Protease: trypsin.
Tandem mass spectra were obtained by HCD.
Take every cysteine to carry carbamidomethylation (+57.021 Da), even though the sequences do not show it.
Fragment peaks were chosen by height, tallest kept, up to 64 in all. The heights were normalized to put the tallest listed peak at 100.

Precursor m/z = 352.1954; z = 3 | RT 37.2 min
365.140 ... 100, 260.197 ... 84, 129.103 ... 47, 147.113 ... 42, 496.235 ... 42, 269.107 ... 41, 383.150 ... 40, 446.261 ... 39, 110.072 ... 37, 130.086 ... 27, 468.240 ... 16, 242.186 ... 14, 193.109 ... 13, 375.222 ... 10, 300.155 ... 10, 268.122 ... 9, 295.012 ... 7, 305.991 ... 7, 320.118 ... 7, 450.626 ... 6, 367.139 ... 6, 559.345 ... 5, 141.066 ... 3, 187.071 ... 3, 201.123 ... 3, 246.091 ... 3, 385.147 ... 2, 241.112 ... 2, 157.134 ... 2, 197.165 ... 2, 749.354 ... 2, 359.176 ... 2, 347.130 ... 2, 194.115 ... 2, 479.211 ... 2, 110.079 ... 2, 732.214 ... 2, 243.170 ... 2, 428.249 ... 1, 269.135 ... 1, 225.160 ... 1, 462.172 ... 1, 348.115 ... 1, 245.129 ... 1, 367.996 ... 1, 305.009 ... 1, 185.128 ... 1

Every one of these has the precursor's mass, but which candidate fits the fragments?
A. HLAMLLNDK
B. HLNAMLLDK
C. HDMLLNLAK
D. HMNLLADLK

Pick D, HMNLLADLK. Match counts for b and y ions: 1 for A, 2 for B, 1 for C and 8 for D.

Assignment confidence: 0.99
Labelled peaks:
  110.072 Imm-H
  129.103 y(1)-H2O
  130.086 y(1)-NH3
  147.113 y(1)
  157.134 int. LA-CO
  185.128 int. LA
  187.071 int. AD
  241.112 a(2)
  242.186 y(2)-H2O
  243.170 y(2)-NH3
  246.091 int. MN
  260.197 y(2)
  269.107 b(2)
  300.155 int. LAD
  359.176 int. MNL
  365.140 b(3)-H2O
  375.222 y(3)
  383.150 b(3)
  428.249 y(4)-H2O
  446.261 y(4)
  468.240 a(4)
  479.211 b(4)-NH3
  496.235 b(4)
  559.345 y(5)